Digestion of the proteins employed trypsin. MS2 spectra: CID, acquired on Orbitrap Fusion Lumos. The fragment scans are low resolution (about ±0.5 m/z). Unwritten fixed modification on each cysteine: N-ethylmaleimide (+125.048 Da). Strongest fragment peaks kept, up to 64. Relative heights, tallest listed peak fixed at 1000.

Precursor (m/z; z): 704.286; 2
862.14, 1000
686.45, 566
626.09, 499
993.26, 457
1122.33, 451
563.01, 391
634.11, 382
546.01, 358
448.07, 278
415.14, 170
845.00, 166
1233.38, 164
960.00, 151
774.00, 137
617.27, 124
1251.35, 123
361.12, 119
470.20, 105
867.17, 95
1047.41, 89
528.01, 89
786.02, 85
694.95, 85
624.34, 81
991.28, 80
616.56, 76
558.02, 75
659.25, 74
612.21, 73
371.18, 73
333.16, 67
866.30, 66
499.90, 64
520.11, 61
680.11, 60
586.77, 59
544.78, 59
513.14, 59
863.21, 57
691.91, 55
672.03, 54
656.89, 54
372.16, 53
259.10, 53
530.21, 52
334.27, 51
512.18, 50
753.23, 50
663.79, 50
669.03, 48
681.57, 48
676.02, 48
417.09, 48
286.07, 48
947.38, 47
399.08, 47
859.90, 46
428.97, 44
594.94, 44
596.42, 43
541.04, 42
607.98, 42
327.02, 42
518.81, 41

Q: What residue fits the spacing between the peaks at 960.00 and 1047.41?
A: The step is 87.41; serine (S) has residue mass 87.03 and matches it.

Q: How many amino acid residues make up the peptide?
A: Residues: 11.

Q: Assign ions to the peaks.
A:
361.12	y2
448.07	y3
563.01	y4
634.11	y5
862.14	y6
993.26	y7
1122.33	y8
1251.35	y9
626.09	y9++
286.07	b3
415.14	b4
546.01	b5
774.00	b6
845.00	b7
960.00	b8
1047.41	b9
1233.38	b10
528.01	b5-H2O
617.27	y9-H2O++ or y5-NH3
694.95	prec-H2O++
863.21	y6 13C

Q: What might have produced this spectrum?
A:
  GVEEMCADSWR 99%

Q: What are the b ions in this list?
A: b3, b4, b5, b6, b7, b8, b9 and b10.

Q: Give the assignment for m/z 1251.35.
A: m/z 1251.35 = y9; the last 9 residues (EEMCADSWR), charge 1+.